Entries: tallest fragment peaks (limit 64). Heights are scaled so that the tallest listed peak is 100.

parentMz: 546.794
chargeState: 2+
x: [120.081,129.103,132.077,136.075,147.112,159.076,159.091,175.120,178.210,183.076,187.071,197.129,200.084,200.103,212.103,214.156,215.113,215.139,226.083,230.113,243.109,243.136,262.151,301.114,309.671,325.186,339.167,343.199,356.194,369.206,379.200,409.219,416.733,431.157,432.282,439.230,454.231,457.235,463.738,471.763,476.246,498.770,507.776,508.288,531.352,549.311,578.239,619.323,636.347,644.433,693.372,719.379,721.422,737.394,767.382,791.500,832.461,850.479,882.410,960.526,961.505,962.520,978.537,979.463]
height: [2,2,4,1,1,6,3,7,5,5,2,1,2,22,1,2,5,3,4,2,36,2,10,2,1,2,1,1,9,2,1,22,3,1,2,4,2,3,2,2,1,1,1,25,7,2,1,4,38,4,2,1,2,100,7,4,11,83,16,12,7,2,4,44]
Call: [+43.0058]-AQLTQVFSR
Estimated confidence: 80%
Could also be: something else (20%)
Fragment ions:
* 120.081 = immonium F
* 175.120 = y(1)
* 197.129 = internal LT-H2O
* 212.103 = internal TQ-H2O
* 215.113 = a(2)
* 215.139 = internal LT
* 226.083 = b(2)-NH3
* 230.113 = internal TQ
* 243.109 = b(2)
* 262.151 = y(2)
* 309.671 = y(5)-H2O(2+)
* 325.186 = internal QLT-H2O
* 339.167 = b(3)-NH3
* 343.199 = internal QLT
* 356.194 = b(3)
* 409.219 = y(3)
* 416.733 = y(7)-H2O(2+)
* 439.230 = b(4)-H2O
* 508.288 = y(4)
* 619.323 = y(5)-NH3
* 636.347 = y(5)
* 719.379 = y(6)-H2O
* 737.394 = y(6)
* 832.461 = y(7)-H2O
* 850.479 = y(7)
* 960.526 = y(8)-H2O
* 961.505 = y(8)-NH3
* 978.537 = y(8)

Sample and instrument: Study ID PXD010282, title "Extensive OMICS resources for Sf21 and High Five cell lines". Species listed for the study: Spodoptera frugiperda and Trichoplusia ni. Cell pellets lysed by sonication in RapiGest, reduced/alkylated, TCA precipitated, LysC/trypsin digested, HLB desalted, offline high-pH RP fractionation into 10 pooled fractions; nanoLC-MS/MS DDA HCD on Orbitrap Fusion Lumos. Sample conditions: strain: High Five; material: cells; extract: tryptic peptides, high pH reversed-phase prefractionated; method: MaxQuant Andromeda peak list, HCD FTMS. The protease here was trypsin. Processing: isotope clusters collapsed and converted to charge 1; other peaks left as measured.